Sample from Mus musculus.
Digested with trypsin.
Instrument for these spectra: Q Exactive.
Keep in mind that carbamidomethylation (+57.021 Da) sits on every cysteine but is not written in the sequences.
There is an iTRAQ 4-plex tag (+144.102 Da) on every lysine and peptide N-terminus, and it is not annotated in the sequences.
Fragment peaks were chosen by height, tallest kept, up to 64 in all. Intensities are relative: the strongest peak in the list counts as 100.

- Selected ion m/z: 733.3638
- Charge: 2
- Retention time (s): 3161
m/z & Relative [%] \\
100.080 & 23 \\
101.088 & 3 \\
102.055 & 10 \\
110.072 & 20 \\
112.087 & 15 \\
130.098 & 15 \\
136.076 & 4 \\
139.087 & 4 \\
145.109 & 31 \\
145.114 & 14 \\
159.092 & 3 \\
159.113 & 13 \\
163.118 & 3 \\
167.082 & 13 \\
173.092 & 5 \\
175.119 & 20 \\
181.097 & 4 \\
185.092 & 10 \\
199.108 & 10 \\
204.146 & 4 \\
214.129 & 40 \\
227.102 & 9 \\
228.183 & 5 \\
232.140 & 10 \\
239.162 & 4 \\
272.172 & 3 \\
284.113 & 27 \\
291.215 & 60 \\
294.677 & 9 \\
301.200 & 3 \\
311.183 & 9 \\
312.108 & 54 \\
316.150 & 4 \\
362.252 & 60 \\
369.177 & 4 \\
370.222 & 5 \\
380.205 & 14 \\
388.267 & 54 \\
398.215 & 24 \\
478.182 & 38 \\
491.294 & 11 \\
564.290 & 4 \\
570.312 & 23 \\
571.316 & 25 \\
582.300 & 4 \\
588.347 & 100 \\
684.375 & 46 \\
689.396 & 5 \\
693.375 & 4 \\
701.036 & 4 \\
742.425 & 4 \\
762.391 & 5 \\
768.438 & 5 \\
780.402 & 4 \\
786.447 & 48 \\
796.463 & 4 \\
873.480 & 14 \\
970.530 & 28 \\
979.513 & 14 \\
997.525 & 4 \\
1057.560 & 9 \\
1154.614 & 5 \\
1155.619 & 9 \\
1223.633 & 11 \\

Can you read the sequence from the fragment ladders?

Neutral precursor mass: 1464.713 Da, from m/z 733.3638 at charge 2+.

From a start of water plus a proton (19.018), the y ions read from the C-terminal end:
y1 291.215: +272.197 = K(+144.10)
y2 362.252: +71.037 = A
y3 491.294: +129.042 = E
y4 588.347: +97.053 = P
y5 689.396: +101.049 = T
y6 786.447: +97.051 = P
y7 873.480: +87.033 = S
y8 970.530: +97.050 = P
y9 1057.560: +87.030 = S
y10 1154.614: +97.054 = P
Last y ion to whole peptide (MH+): 311.11 = S(+79.97) with the terminal +144.10

The peptide S(ph)PSPSPTPEAK is the match, with a theoretical mass of 1464.711 Da.

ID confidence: 99%
Peak annotations: 588.347 y4, 362.252 y2, 291.215 y1, 312.108 b1, 786.447 y6, 684.375 p-H3PO4++, 478.182 b3-H2O, 145.109 intact tag, 970.530 y8, 284.113 a1, 571.316 y4-NH3, 398.215 b3-H3PO4, 873.480 y7, 167.082 internal-PS-H2O, 491.294 y3, 199.108 internal-PT, 185.092 internal-PS, 102.055 imm(E), 1057.560 y9, 311.183 b2-H3PO4, 227.102 internal-PE, 689.396 y5, 1154.614 y10, 768.438 y6-H2O, 582.300 b5-H3PO4, 369.177 internal-PSPS, 780.402 b7-H3PO4, 181.097 internal-PT-H2O